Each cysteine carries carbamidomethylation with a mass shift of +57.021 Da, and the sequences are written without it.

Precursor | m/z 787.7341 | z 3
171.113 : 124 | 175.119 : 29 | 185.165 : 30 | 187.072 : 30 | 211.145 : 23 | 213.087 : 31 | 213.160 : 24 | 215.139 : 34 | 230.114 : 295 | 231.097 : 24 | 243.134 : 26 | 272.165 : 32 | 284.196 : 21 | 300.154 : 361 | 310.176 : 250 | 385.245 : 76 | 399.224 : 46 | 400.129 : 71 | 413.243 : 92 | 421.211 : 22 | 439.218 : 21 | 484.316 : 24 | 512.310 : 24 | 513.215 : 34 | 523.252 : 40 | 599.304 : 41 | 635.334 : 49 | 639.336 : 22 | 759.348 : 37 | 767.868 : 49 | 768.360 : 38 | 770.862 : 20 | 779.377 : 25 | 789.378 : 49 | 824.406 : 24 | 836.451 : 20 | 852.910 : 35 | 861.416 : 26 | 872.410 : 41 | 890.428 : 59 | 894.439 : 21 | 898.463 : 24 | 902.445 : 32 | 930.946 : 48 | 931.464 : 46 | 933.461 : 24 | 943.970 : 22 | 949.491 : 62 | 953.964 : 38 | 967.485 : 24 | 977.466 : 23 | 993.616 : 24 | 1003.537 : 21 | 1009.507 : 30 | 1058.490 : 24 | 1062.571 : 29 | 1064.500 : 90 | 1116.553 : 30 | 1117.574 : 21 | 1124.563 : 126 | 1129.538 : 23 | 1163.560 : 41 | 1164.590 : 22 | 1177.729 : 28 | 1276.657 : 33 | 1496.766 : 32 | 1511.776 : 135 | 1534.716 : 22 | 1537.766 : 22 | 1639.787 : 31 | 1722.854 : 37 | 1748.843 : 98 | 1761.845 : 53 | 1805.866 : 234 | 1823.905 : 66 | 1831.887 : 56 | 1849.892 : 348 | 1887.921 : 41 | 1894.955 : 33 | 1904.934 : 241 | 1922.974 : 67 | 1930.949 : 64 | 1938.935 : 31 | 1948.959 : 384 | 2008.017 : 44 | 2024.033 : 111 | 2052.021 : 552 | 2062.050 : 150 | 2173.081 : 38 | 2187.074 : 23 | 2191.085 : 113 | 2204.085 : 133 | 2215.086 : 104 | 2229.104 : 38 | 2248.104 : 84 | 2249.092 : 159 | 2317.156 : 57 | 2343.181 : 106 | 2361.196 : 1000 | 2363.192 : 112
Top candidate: LGEIVTTIPTIGFNVETVEYK with a calcium ion in place of two protons (+37.947 Da); the site is not settled
P(correct): 0.90
Alternative assignments: -
Observed mass: 2360.180 Da
Marked peaks: {"171.113": "b2", "185.165": "int IV-CO", "187.072": "int GE", "211.145": "int IP", "213.160": "int IV", "215.139": "int TI", "243.134": "int EI", "272.165": "a3", "300.154": "b3", "310.176": "y2", "385.245": "a4", "399.224": "int GEIV", "413.243": "b4", "421.211": "y3-H2O", "439.218": "y3", "484.316": "a5", "512.310": "b5", "639.336": "y5", "759.348": "y13-NH3²⁺", "767.868": "y13²⁺", "824.406": "y14²⁺", "1124.563": "y20²⁺", "1534.716": "y13", "1722.854": "b16", "1748.843": "y15", "1823.905": "b17", "1831.887": "y16-H2O", "1849.892": "y16", "1922.974": "b18", "1930.949": "y17-H2O", "1948.959": "y17", "2024.033": "a19", "2052.021": "b19", "2062.050": "y18", "2173.081": "y19-H2O", "2191.085": "y19", "2215.086": "b20", "2248.104": "y20", "2249.092": "y20 M+1", "2361.196": "precursor"}

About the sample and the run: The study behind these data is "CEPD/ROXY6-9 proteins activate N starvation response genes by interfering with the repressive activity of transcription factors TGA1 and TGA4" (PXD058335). Biological source: Arabidopsis thaliana. Sample details: strain: Col-0; material: root; treatment: biotin 150 µM, 1 h; extract: streptavidin pull-down of biotinylated proteins. Proteins were digested with trypsin. Run on Q Exactive HF. Multiply charged fragments may be listed at their singly charged m/z, since the data were charge-deconvoluted.